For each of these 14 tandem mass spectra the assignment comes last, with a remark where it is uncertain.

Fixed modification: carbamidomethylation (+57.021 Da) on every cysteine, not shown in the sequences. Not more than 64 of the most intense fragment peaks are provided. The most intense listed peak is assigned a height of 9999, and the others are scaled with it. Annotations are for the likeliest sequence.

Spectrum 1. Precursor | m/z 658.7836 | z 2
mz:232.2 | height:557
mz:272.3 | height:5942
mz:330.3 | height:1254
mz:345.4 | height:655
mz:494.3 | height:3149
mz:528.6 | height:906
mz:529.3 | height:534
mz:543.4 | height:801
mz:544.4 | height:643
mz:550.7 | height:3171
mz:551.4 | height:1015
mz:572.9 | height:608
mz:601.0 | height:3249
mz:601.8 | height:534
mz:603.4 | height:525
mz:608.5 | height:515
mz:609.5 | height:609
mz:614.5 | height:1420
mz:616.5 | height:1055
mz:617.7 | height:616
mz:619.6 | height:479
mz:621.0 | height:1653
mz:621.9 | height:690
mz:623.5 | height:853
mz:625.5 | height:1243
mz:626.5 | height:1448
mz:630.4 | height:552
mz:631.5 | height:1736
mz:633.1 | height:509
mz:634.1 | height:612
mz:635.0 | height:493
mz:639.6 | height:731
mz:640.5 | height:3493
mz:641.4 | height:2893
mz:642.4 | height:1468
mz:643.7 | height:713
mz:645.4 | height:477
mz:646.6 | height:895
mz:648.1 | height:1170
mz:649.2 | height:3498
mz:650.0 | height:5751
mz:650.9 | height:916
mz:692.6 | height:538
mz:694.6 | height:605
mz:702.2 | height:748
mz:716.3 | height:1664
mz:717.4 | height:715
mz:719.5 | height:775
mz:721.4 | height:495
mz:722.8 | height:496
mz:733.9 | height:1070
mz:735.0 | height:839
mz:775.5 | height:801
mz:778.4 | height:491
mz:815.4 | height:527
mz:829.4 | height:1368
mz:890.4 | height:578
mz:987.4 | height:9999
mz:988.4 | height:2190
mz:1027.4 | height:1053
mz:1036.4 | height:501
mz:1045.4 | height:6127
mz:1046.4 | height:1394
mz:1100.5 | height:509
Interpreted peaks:
272.3: y2+ +PR
603.4: y5+ +TDD
775.5: y7+ +DG
890.4: y8+ +D
987.4: y9+ +P
494.3: y9++
1100.5: y10+ +L
550.7: y10++
608.5: y11++ +D
330.3: b3+ +TDL
815.4: b8+
1045.4: b10+ +DD
1027.4: b10-H2O+
650.0: parent-H2O++
988.4: y9+ isotope
1046.4: b10+ isotope
Proposed peptide: TDLPDDGTDDPR, probability 0.99
Theoretical neutral mass: 1315.5528 Da; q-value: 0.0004; Observed mass: 1315.553 Da

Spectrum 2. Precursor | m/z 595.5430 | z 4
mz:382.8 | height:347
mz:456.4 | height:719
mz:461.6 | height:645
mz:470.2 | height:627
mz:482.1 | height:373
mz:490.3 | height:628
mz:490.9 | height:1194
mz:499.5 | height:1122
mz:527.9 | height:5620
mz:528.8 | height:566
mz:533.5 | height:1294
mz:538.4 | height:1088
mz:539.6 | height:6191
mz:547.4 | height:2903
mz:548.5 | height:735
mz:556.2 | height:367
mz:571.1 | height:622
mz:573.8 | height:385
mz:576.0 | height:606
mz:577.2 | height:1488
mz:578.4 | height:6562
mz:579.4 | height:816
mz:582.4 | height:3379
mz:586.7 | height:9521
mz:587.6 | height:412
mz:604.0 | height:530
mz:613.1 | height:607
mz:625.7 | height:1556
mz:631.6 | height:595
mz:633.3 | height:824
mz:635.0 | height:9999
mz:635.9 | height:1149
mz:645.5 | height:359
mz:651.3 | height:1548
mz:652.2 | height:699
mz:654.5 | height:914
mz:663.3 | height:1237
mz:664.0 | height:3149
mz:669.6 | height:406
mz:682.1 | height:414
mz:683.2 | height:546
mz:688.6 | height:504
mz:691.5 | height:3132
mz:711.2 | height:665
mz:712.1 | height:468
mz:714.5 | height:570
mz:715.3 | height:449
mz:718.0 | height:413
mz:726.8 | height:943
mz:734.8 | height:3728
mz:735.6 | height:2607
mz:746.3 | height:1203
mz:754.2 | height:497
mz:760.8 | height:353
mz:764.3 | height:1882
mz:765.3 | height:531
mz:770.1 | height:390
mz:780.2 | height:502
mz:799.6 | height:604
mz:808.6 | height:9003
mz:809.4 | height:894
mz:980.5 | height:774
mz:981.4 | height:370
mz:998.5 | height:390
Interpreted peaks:
527.9: y10++
578.4: y11++ +T
635.0: y12++ +L
691.5: y13++ +L
734.8: y14++ +S
808.6: y15++ +F
539.6: y15+++
577.2: y16+++ +I
651.3: b6+
764.3: b7+ +I
998.5: b9+ +FS
663.3: b12++ +LLT
470.2: b5-H2O+
633.3: b6-H2O+
746.3: b7-H2O+
654.5: b12-H2O++
652.2: b6+ isotope
765.3: b7+ isotope
Proposed peptide: EGGEDYIFSLLTGYHEPPAGVK, probability 0.90
Theoretical neutral mass: 2378.1430 Da; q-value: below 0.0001; Observed mass: 2378.143 Da

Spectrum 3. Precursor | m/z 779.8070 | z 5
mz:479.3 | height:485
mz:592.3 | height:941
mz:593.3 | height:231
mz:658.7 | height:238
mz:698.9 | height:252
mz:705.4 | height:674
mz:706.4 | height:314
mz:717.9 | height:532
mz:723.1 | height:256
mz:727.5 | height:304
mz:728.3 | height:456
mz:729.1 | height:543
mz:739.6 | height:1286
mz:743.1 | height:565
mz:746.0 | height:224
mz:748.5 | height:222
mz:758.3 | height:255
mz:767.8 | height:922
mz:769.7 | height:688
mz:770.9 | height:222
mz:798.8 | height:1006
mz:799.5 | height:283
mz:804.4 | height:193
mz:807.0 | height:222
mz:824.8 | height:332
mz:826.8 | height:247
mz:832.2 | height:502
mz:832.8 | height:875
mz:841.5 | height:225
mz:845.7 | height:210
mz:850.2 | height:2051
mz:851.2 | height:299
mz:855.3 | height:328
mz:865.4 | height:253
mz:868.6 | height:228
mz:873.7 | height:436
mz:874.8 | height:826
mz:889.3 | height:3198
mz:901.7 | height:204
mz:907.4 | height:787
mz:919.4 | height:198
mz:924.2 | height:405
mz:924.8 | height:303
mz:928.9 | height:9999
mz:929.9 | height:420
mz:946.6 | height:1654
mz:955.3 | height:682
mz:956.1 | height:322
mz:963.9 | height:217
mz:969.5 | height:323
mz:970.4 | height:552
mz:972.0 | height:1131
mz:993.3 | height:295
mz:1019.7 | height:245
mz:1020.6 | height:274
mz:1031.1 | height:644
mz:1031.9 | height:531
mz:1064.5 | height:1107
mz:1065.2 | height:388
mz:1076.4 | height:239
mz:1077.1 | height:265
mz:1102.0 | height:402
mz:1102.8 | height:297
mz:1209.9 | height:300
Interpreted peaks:
479.3: y4+
592.3: y5+ +L
705.4: y6+ +I
804.4: y7+ +V
919.4: y8+ +D
850.2: y15++
739.6: b16++
1064.5: b32+++
972.0: y27+++ or b21-H2O++
593.3: y5+ isotope
706.4: y6+ isotope
Proposed peptide: LASAGVAGEVKPLVGKPGETVVHEAHEQNADVILCGSR, probability 0.90
Theoretical neutral mass: 3894.0058 Da; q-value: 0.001; Observed mass: 3893.999 Da

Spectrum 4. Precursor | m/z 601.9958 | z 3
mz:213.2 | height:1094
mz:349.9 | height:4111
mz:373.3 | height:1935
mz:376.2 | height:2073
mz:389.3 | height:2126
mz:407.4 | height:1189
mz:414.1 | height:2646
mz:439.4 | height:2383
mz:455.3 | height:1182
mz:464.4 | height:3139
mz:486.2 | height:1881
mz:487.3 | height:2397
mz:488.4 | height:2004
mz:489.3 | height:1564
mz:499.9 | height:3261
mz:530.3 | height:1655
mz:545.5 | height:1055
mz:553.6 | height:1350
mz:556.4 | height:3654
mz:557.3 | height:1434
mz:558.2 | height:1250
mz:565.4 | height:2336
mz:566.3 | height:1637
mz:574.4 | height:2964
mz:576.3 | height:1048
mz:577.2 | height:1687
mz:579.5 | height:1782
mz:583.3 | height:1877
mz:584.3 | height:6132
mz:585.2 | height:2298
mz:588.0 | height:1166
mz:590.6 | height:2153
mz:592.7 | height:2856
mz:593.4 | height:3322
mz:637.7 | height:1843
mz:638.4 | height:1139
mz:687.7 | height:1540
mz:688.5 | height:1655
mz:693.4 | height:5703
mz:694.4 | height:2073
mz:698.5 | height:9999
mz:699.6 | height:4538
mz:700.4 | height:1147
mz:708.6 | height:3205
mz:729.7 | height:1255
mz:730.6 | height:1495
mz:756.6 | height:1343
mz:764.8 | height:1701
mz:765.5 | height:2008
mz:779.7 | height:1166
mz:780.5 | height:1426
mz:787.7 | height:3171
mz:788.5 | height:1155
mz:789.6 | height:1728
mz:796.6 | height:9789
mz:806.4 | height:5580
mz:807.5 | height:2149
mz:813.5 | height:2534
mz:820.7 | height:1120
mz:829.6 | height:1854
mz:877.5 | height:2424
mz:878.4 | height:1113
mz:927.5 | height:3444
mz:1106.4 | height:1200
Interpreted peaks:
389.3: y3+ +LEK
698.5: y6+ +PIV
349.9: y6++
813.5: y7+ +D
407.4: y7++
927.5: y8+ +N
464.4: y8++
499.9: y9++ +A
556.4: y10++ +L
796.6: y13++ +WMY
213.2: b2+ +LV
530.3: b4+ +WM
693.4: b5+ +Y
806.4: b6+ +L
877.5: b7+ +A
439.4: b7++
708.6: b12++
829.6: b14++ +LE
487.3: b8-H2O++
593.4: b10-H2O++
694.4: b5+ isotope
699.6: y6+ isotope
807.5: b6+ isotope
878.4: b7+ isotope
Proposed peptide: LVWMYLANDPIVLEK, probability 0.99
Theoretical neutral mass: 1802.9641 Da; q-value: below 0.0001; Observed mass: 1802.966 Da

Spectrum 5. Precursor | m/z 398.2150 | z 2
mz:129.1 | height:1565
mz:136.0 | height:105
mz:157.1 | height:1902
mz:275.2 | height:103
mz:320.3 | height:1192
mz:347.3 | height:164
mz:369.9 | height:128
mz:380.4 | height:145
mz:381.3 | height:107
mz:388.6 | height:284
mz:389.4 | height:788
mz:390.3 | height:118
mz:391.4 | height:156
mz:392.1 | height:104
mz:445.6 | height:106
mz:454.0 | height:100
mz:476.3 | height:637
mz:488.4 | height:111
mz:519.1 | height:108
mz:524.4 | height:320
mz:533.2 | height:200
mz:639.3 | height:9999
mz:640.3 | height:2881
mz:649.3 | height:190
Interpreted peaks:
476.3: y4+
639.3: y5+ +Y
157.1: b2+ +GV
649.3: b6+
129.1: a2+ or y1-H2O+
320.3: y5++ or b3+
389.4: parent-H2O++
640.3: y5+ isotope
Proposed peptide: GVYESIK, probability 0.99
Theoretical neutral mass: 794.4174 Da; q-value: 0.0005; Observed mass: 794.415 Da

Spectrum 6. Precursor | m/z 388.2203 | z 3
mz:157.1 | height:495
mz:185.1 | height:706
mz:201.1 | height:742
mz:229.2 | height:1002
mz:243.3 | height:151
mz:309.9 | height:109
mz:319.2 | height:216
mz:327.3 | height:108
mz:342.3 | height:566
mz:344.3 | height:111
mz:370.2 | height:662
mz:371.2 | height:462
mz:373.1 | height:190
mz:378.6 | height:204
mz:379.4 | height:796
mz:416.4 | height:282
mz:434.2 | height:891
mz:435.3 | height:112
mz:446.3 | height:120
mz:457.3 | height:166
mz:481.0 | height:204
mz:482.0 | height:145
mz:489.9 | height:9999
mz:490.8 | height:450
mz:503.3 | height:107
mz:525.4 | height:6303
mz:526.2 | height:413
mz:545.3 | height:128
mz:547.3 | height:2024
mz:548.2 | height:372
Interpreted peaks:
416.4: y7++
489.9: y8++ +F
525.4: y9++ +A
185.1: b2+ +IA
157.1: a2+
Proposed peptide: IAFNVDEVKK, probability 0.99
Theoretical neutral mass: 1161.6394 Da; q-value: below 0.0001; Observed mass: 1161.639 Da

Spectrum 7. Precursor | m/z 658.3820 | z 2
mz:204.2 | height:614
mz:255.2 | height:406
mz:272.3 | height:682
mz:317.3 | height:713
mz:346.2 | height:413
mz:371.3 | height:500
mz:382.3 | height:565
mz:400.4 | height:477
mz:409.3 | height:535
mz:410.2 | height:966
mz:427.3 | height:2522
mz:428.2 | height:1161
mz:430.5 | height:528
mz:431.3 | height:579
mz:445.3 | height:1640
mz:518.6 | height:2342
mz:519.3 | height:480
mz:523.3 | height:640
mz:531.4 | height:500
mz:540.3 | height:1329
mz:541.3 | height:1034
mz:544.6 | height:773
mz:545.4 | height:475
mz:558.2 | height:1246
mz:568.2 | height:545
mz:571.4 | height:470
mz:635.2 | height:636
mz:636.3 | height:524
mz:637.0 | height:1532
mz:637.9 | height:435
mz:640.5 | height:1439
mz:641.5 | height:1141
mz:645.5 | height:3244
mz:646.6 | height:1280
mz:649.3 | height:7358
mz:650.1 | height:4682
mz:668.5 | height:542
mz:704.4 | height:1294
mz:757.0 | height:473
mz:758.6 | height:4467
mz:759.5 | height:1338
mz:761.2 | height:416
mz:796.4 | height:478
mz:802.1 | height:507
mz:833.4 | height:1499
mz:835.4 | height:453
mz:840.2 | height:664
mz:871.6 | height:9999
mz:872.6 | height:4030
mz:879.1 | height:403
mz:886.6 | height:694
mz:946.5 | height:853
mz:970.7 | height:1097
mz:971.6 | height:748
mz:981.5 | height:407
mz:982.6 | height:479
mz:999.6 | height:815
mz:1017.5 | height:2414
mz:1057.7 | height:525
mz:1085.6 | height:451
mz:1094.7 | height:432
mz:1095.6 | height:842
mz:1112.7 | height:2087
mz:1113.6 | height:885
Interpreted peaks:
204.2: y2+ +GK
317.3: y3+ +I
430.5: y4+ +L
531.4: y5+ +T
645.5: y6+ +N
758.6: y7+ +I
871.6: y8+ +L
970.7: y9+ +V
1057.7: y10+ +S
346.2: b4+
445.3: b5+ +V
886.6: b9+
999.6: b10+ +L
1112.7: b11+ +I
427.3: b5-H2O+
540.3: b6-H2O+
981.5: b10-H2O+
982.6: b10-NH3+
1094.7: b11-H2O+
1095.6: b11-NH3+
649.3: parent-H2O++
646.6: y6+ isotope
759.5: y7+ isotope
872.6: y8+ isotope
1113.6: b11+ isotope
Proposed peptide: SGNSVLINTLIGK, probability 0.99
Theoretical neutral mass: 1314.7507 Da; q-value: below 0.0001; Observed mass: 1314.749 Da

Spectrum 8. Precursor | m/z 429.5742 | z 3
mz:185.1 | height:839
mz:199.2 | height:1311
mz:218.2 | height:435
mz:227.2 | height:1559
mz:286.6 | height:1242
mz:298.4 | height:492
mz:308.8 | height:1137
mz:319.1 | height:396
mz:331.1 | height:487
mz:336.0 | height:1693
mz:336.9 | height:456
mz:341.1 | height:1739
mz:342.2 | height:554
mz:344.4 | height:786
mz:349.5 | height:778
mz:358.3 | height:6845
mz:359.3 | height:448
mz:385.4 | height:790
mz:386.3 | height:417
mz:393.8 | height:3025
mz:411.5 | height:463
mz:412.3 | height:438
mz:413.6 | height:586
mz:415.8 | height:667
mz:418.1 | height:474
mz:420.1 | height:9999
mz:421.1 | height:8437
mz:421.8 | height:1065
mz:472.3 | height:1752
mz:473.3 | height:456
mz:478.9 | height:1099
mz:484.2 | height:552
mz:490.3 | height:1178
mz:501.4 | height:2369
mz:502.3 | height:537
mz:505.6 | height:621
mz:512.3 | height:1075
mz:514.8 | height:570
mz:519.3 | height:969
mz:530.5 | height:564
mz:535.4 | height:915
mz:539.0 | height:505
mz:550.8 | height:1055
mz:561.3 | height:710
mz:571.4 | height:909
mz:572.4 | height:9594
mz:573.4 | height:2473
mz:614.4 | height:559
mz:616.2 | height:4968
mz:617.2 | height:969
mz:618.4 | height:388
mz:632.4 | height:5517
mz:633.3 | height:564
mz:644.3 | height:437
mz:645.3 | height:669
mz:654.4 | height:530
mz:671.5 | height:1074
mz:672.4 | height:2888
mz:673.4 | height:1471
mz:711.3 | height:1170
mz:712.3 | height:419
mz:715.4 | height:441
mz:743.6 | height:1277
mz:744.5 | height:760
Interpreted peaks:
218.2: y2+ +AK
331.1: y3+ +L
501.4: y5+ +AV
572.4: y6+ +A
286.6: y6++
671.5: y7+ +V
616.2: b5+
308.8: b5++
715.4: b6+ +V
358.3: b6++
393.8: b7++ +A
478.9: b9++ +AV
535.4: b10++ +L
227.2: b2-NH3+
502.3: y5+ isotope
573.4: y6+ isotope
617.2: b5+ isotope
Proposed peptide: RSENEVAAVLAK, probability 0.90
Theoretical neutral mass: 1285.6990 Da; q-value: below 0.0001; Observed mass: 1285.701 Da

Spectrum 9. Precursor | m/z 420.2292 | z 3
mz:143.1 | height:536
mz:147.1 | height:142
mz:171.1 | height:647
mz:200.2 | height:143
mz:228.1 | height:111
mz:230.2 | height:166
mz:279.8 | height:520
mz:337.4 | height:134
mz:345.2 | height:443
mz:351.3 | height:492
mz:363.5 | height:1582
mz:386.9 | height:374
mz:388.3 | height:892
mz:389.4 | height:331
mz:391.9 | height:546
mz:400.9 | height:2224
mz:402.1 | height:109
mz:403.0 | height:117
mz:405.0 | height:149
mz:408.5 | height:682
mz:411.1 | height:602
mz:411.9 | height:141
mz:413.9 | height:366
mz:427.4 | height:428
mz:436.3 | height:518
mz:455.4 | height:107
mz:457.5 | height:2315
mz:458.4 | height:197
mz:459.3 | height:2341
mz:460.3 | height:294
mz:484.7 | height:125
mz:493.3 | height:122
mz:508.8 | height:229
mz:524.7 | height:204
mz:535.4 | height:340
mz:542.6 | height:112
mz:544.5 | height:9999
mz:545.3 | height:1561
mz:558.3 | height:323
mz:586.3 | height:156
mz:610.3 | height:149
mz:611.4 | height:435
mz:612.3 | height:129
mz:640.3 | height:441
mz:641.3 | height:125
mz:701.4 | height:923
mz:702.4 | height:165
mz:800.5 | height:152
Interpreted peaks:
388.3: y3+ +NVR
459.3: y4+ +A
558.3: y5+ +V
279.8: y5++
508.8: y9++
701.4: b6+
351.3: b6++
400.9: b7++ +V
436.3: b8++ +A
391.9: b7-H2O++
427.4: b8-H2O++
389.4: y3+ isotope
460.3: y4+ isotope
702.4: b6+ isotope
Proposed peptide: NKIETDVANVR, probability 0.99
Theoretical neutral mass: 1257.6677 Da; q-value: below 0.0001; Observed mass: 1257.666 Da

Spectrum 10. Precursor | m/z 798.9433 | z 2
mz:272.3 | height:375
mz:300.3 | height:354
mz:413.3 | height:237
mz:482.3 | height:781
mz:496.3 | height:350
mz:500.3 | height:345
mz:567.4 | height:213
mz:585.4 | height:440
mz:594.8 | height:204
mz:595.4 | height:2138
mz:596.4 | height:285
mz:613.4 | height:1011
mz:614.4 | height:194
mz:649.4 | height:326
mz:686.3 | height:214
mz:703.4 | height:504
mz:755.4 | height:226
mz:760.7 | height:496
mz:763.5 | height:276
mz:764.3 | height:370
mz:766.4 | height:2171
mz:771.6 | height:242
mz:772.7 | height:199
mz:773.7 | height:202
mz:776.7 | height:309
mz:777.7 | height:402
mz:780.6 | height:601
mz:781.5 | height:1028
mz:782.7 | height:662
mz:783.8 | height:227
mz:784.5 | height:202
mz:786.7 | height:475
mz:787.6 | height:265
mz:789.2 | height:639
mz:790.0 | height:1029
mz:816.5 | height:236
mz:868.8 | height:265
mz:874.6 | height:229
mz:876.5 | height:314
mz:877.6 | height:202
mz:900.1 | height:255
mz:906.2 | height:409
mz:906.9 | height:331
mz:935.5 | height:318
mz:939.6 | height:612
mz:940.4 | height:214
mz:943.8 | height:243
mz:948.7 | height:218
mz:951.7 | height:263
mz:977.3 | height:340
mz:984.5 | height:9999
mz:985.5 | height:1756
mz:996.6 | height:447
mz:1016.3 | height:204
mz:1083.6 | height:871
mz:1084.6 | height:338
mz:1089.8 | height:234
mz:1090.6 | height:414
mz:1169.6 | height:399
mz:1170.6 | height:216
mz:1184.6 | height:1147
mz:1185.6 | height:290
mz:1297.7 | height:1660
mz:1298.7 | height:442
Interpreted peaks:
703.4: y6+
816.5: y7+ +I
984.5: y9+ +PA
1083.6: y10+ +V
1184.6: y11+ +T
1297.7: y12+ +L
649.4: y12++
300.3: b2+ +WI
413.3: b3+ +L
613.4: b5+ +TV
781.5: b7+ +PA
500.3: y5-NH3+
686.3: y6-NH3+
496.3: b4-H2O+
595.4: b5-H2O+
763.5: b7-H2O+
876.5: b8-H2O+
272.3: a2+
585.4: a5+
790.0: parent-H2O++
614.4: b5+ isotope
782.7: b7+ isotope
877.6: b8-H2O+ isotope
985.5: y9+ isotope
1084.6: y10+ isotope
1185.6: y11+ isotope
1298.7: y12+ isotope
Proposed peptide: WILTVPAIWSDPAK, probability 0.45 or WIITVPAIWSDPAK, probability 0.45
Observed mass: 1595.872 Da

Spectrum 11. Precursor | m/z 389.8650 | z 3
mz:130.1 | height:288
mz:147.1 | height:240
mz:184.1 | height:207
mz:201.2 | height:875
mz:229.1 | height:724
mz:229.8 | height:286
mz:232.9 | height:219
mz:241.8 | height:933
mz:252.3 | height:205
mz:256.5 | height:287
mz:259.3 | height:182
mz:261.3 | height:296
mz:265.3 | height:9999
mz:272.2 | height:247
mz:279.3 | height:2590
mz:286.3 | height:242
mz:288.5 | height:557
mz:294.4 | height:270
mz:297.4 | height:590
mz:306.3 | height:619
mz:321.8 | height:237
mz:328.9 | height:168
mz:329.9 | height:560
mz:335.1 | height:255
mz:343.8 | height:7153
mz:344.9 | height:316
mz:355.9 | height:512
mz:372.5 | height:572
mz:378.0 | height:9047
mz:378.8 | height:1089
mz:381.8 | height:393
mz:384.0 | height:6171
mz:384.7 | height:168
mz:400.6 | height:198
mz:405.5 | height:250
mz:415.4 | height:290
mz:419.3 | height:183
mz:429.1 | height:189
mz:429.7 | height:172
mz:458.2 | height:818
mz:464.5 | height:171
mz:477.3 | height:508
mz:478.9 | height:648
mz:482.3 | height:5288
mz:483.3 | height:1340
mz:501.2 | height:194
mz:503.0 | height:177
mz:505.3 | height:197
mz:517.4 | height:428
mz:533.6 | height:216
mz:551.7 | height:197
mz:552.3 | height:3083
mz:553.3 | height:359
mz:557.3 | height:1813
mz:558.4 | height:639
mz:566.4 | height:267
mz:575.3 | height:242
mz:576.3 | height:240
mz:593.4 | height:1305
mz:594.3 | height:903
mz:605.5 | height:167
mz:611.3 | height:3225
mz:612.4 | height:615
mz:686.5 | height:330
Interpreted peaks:
147.1: y1+ +K
482.3: y4+ +STF
241.8: y4++
611.3: y5+ +E
306.3: y5++
355.9: y6++ +V
272.2: b2+ +DR
458.2: b3+ +W
557.3: b4+ +V
279.3: b4++
686.5: b5+ +E
343.8: b5++
593.4: y5-H2O+
384.0: parent-H2O+++
483.3: y4+ isotope
558.4: b4+ isotope
612.4: y5+ isotope
Proposed peptide: DRWVESTFK, probability 0.99
Theoretical neutral mass: 1166.5720 Da; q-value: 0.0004; Observed mass: 1166.573 Da

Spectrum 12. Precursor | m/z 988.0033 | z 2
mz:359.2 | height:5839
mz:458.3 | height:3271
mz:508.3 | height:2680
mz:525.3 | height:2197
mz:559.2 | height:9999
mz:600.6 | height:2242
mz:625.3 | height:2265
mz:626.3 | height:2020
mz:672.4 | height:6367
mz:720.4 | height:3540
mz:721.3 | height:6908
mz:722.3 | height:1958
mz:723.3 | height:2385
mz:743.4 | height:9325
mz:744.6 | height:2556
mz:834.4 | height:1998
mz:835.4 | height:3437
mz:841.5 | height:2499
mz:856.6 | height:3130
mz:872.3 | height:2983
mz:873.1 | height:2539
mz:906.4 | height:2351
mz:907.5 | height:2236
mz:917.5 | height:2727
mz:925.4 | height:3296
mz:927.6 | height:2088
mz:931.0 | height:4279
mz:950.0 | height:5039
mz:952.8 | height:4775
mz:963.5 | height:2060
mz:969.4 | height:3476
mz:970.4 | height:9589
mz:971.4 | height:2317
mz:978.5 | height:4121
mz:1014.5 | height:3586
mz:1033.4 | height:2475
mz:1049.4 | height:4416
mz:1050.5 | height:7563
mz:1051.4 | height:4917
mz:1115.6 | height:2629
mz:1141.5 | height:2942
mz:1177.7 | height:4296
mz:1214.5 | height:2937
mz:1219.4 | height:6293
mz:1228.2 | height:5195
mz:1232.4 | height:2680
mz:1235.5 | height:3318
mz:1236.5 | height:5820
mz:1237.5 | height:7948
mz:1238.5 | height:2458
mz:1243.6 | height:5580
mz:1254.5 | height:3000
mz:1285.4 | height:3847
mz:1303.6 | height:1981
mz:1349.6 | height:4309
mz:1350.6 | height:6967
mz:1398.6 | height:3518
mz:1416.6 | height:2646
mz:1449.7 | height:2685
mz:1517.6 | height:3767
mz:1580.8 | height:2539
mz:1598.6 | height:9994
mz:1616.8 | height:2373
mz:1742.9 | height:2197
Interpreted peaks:
359.2: y3+ +PSR
458.3: y4+ +V
559.2: y5+ +T
672.4: y6+ +L
743.4: y7+ +A
856.6: y8+ +I
927.6: y9+ +A
1014.5: y10+ +S
508.3: y10++
1115.6: y11+ +T
1243.6: y12+ +Q
1232.4: b12+
1303.6: b13+ +A
1416.6: b14+ +L
1517.6: b15+ +T
1616.8: b16+ +V
1214.5: b12-H2O+
1398.6: b14-H2O+
744.6: y7+ isotope
Proposed peptide: SSVDDEVQTSAIALTVPSR, probability 0.99
Theoretical neutral mass: 1973.9906 Da; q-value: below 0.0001; Observed mass: 1973.992 Da

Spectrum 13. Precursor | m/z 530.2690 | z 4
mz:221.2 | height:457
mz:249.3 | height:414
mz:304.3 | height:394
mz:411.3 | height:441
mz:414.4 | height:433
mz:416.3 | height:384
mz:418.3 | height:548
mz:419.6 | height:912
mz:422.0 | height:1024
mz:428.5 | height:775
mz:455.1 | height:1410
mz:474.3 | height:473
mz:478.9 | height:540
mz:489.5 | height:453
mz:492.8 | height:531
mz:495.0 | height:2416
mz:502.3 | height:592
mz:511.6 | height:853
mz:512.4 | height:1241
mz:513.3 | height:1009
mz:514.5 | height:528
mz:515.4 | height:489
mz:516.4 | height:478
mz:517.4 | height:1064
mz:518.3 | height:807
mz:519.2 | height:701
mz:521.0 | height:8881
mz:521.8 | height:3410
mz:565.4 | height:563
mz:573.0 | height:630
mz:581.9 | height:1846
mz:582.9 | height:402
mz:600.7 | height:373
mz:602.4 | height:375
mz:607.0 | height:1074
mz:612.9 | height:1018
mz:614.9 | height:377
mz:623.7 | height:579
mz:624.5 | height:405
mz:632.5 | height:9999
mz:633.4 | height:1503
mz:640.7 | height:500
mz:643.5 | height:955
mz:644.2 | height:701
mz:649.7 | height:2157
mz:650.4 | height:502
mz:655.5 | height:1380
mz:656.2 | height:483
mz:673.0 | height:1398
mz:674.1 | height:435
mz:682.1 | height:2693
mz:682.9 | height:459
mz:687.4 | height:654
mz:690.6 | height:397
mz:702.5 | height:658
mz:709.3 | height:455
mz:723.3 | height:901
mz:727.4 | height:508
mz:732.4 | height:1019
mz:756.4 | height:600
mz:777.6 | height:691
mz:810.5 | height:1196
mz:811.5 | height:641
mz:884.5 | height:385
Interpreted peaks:
418.3: y3+ +ENR
517.4: y8++
581.9: y9++ +E
632.5: y10++ +T
422.0: y10+++
682.1: y11++ +V
455.1: y11+++
732.4: y12++ +T
612.9: y15+++ +KPF
411.3: b4+
655.5: b6+ +PF
756.4: b7+ +T
478.9: b9++ +VT
673.0: y11-H2O++
723.3: y12-H2O++
Proposed peptide: GPQKPFTVTEKPENFENR, probability 0.99
Theoretical neutral mass: 2117.0542 Da; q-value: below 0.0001; Observed mass: 2117.047 Da

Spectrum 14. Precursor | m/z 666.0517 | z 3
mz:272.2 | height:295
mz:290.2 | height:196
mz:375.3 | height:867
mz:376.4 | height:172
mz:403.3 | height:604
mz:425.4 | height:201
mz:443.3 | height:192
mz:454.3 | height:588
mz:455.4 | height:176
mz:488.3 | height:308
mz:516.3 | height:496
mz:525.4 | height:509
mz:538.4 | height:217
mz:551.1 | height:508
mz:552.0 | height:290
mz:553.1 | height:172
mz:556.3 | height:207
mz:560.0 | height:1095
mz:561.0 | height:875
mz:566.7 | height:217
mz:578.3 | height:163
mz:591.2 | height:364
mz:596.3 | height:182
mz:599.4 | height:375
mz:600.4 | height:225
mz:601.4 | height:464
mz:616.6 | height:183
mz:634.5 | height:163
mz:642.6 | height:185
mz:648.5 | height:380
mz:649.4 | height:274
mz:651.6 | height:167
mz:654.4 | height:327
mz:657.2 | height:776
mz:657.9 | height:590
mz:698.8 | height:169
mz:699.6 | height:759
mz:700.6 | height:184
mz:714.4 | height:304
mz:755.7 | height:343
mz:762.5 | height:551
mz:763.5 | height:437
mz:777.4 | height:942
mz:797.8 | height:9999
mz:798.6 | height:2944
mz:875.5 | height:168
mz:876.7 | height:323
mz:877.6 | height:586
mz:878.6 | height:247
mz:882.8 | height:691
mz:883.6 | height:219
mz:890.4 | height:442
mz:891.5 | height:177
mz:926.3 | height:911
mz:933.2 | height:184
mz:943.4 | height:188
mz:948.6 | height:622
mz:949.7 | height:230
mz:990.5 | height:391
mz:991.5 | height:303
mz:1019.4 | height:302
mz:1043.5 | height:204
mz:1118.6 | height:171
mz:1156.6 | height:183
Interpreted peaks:
699.6: y13++
797.8: y15++ +PV
403.3: b4+
599.4: b6+ +PV
375.3: a4+
Proposed peptide: MTGIPVPEGVLPLLGHLPR, probability 0.90
Theoretical neutral mass: 1995.1339 Da; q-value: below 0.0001; Observed mass: 1995.133 Da

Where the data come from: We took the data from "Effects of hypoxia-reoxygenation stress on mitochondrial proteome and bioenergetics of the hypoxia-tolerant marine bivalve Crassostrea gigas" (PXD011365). The sample was obtained from Magallana gigas. Protease used: trypsin. MS2 resolution: low (0.5 m/z tolerance).